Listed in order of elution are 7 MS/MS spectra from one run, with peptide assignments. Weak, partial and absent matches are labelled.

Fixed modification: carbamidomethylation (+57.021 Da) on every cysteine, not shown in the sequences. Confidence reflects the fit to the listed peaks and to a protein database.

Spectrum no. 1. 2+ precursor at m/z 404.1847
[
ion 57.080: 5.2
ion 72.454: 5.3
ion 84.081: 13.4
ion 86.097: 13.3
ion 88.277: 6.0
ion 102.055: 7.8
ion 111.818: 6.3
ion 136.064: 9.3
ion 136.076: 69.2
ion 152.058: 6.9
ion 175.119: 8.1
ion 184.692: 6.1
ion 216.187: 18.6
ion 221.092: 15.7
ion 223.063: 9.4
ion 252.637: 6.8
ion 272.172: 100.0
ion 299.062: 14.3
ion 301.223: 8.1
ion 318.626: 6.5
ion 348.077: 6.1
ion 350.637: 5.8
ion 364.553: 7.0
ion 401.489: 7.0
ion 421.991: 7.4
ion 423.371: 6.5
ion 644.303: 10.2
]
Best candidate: YGEADPR
Reliability: 60%
Assigned peaks:
* 102.055 = imm. E
* 136.076 = imm. Y
* 175.119 = y1
* 221.092 = b2
* 272.172 = y2
* 644.303 = y6

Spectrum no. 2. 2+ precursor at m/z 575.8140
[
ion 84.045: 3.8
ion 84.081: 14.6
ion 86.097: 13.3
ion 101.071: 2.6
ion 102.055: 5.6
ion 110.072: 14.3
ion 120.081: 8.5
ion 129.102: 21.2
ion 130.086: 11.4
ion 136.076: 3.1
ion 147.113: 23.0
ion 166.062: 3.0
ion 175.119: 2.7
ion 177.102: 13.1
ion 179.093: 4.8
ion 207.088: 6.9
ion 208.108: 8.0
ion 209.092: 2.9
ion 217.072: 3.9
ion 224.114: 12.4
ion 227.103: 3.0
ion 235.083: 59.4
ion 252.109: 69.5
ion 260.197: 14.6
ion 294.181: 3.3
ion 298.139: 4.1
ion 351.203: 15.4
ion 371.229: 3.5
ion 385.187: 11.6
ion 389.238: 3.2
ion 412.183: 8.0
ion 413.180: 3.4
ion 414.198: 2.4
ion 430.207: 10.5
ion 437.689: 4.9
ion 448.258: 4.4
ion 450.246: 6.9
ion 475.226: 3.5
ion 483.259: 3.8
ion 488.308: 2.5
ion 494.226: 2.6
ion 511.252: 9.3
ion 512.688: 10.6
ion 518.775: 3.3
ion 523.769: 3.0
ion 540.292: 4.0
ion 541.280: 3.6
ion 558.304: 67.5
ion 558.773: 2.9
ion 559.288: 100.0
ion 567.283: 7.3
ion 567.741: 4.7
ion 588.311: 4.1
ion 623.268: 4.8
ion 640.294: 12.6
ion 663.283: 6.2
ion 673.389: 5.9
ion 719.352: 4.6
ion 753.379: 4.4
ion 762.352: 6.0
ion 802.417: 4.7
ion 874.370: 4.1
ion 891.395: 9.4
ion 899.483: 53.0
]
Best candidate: not identified
Some peaks fit a peptide that may have been co-isolated: NHPEANVEIK, charge 2, m/z 575.80; its peaks: y1 147.113, b2 252.109, y2 260.197, y3 389.238, y4 488.308, b6 663.283, y6 673.389, b7 762.352, b8 891.395, y8 899.483

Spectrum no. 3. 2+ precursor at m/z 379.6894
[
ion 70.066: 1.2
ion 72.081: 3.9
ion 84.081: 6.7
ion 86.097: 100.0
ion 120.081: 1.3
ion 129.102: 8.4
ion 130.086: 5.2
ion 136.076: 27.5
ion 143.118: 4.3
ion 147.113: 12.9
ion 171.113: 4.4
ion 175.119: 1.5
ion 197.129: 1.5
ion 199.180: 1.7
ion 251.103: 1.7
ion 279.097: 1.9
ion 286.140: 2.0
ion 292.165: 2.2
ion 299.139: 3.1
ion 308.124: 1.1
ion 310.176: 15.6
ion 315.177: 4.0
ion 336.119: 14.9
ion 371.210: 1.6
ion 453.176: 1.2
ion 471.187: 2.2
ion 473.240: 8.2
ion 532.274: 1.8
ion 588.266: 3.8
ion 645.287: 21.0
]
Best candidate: IGDDNPK
Reliability: 65%
Assigned peaks:
* 70.066 = imm. P
* 84.081 = imm. K-17
* 86.097 = imm. L/I
* 129.102 = y1-18
* 130.086 = y1-17
* 143.118 = a2
* 147.113 = y1
* 171.113 = b2
* 286.140 = b3
* 473.240 = y4
* 588.266 = y5
* 645.287 = y6

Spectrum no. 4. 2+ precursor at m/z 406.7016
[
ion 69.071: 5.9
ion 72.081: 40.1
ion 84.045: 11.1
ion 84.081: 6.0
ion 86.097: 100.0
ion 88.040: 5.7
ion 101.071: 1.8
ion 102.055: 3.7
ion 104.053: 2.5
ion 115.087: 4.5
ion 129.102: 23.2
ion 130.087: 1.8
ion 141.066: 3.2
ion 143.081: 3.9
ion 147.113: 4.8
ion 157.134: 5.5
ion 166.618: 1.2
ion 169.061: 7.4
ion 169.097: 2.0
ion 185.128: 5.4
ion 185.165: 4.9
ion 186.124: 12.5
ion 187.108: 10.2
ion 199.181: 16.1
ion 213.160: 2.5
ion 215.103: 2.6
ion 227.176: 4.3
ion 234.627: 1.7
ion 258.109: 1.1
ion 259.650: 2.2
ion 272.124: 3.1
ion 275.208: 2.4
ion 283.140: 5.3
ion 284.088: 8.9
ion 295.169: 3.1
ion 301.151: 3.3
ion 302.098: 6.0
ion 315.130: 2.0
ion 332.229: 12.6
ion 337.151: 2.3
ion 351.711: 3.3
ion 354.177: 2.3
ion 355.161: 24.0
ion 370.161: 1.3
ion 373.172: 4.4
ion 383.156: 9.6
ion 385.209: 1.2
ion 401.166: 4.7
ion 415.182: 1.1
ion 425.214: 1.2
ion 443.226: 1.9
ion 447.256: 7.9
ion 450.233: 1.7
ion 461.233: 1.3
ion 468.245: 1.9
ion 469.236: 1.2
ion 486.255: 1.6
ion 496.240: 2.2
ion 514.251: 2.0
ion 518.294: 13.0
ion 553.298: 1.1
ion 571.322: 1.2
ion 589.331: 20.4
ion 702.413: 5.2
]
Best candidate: GAMATSFK
Reliability: 45%
Assigned peaks:
* 84.081 = imm. K-17
* 101.071 = a2
* 104.053 = imm. M
* 129.102 = y1-18
* 130.087 = y1-17
* 147.113 = y1
* 553.298 = y5
Probable co-eluting peptide: EGDVIIAADGKK, charge 3, m/z 405.89; its peaks: y2 275.208, b3 302.098, y3 332.229, b4 401.166, y4 447.256, b5 514.251, y5 518.294, y6 589.331, y7 702.413

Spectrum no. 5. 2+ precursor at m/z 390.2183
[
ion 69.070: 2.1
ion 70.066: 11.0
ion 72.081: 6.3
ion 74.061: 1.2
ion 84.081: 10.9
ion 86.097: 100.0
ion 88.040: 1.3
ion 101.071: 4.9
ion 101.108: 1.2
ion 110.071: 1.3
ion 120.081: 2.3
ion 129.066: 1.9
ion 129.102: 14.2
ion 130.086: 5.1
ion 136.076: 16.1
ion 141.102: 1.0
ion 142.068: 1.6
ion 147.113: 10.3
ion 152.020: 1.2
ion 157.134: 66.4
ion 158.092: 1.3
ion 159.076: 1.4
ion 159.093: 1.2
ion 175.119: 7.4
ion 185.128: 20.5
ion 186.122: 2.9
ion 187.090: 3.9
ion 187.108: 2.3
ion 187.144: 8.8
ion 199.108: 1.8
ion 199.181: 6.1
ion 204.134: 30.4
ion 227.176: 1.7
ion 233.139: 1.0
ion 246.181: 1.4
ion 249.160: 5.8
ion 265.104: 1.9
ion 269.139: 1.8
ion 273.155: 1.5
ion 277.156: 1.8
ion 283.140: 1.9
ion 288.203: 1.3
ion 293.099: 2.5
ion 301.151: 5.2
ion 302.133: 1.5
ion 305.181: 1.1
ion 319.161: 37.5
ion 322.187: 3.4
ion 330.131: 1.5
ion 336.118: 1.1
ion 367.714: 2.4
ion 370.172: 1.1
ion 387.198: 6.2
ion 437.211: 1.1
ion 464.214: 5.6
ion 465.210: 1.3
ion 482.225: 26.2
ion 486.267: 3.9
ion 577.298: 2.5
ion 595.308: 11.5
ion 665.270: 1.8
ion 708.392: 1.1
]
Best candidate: VVVYDGK
Reliability: 70%
Assigned peaks:
* 72.081 = imm. V
* 84.081 = imm. K-17
* 88.040 = imm. D
* 101.108 = imm. K
* 129.102 = y1-18
* 130.086 = y1-17
* 136.076 = imm. Y
* 147.113 = y1
* 186.122 = y2-18
* 187.108 = y2-17
* 204.134 = y2
* 301.151 = y3-18
* 302.133 = y3-17
* 319.161 = y3
* 336.118 = int. YDG
* 464.214 = y4-18
* 482.225 = y4

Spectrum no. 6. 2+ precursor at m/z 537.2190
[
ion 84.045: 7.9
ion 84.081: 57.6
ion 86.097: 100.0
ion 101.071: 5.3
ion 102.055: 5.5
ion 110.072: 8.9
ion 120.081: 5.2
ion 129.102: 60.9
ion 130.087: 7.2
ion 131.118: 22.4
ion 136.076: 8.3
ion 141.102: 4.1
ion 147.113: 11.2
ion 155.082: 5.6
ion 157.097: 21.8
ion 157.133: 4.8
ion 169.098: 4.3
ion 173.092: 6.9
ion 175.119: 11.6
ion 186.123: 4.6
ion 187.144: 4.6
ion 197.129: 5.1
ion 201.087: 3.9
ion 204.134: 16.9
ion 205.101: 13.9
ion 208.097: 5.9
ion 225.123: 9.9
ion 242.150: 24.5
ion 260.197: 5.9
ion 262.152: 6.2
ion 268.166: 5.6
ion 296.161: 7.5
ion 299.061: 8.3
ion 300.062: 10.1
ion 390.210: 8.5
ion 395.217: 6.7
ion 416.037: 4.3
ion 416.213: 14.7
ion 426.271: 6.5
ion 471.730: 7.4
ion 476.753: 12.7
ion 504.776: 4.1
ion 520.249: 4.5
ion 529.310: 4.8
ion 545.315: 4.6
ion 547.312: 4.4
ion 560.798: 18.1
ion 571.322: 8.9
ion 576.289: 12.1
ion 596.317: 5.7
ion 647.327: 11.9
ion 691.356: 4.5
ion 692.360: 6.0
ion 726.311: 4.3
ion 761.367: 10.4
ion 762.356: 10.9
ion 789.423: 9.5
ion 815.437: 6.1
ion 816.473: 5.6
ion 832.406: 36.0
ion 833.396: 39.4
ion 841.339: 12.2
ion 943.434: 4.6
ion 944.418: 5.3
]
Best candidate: no confident match

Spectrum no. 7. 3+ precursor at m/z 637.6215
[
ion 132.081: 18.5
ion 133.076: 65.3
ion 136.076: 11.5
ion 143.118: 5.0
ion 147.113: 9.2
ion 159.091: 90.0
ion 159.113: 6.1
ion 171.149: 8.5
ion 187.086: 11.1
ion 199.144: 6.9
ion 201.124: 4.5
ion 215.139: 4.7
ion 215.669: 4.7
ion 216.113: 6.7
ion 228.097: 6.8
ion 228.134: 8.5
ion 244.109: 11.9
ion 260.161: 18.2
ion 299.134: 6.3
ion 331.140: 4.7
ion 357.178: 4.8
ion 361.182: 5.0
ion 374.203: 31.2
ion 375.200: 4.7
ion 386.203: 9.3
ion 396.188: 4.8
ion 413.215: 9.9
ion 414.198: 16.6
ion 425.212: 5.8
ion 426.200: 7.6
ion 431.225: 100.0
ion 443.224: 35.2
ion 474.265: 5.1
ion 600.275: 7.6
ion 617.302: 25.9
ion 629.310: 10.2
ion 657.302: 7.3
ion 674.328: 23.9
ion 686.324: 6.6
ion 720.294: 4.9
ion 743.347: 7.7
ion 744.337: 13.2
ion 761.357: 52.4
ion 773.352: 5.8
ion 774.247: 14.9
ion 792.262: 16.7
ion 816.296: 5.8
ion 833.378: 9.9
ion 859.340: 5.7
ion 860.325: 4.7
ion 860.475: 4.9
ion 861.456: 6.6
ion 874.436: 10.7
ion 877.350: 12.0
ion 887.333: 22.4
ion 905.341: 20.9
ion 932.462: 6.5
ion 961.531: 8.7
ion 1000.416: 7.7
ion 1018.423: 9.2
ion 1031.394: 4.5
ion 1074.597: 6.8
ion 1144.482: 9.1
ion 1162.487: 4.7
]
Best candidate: unidentified

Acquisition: Organism(s): Segatella baroniae B14. Sample details: strain: B14; material: cells; medium: M2-B. The peptides result from digestion with trypsin. Fragmentation was carried out by HCD, with Q Exactive HF as the instrument.